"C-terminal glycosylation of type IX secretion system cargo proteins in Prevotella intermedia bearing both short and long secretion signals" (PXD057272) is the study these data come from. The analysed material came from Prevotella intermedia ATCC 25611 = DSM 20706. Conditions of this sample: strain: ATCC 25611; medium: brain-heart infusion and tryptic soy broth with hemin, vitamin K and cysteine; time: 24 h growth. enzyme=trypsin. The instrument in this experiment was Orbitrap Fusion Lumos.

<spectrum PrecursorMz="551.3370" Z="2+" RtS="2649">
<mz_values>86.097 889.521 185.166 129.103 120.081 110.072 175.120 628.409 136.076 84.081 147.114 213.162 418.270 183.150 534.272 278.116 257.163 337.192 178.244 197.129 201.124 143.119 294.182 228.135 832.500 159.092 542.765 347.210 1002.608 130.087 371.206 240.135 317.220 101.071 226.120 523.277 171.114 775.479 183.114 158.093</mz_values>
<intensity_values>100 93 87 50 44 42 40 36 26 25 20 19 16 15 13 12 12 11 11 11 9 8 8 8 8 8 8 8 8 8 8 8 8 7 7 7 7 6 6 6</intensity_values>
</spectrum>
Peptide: VLGGFPITGLK - high
Chemical formula: C53H88N12O13
Monoisotopic mass: 1100.6594 Da
Intensity explained: 66%
Cleavages seen: 8 of 10
Measured neutral mass: 1100.659 Da
Termini: one end was not made by the enzyme
Stretches of unproven order: P6-I7, G9-L10
Peaks accounted for:
86.097	imm(L/I)
889.521	y9+
185.166	a2+
129.103	y1-H2O+
120.081	imm(F)
628.409	y6+
84.081	imm(K-NH3)
147.114	y1+
213.162	b2+
418.270	y4+
143.119	int. LG-CO
228.135	int. LGG
832.500	y8+
1002.608	y10+
130.087	y1-NH3+
317.220	y3+
171.114	int. LG
775.479	y7+